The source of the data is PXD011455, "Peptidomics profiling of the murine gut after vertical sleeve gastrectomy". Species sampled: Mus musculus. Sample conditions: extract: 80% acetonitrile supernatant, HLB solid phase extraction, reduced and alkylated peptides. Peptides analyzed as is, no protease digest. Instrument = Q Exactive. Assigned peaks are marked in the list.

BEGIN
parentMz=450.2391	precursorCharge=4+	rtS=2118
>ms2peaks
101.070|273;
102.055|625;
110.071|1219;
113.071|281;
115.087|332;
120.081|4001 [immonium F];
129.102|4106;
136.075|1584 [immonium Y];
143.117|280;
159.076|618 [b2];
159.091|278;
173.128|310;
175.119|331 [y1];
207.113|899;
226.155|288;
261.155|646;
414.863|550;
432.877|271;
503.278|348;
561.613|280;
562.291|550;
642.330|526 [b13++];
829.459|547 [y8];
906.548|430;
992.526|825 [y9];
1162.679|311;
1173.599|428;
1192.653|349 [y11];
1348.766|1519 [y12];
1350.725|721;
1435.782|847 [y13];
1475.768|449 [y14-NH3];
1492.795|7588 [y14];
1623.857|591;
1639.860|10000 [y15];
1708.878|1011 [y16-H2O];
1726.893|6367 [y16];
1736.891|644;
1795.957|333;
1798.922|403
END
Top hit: ASFGSRSLYGLGSSRPR (confidence 0.99)
Modifications: none
Elemental formula: C77H124N26O24
Mass error: -0.5 ppm
Intensity explained: 70%
Bonds covered: 10 of 16
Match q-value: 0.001
Organism: Mus musculus
Order taken from the database: S7-L8, G10-S13, S14-P16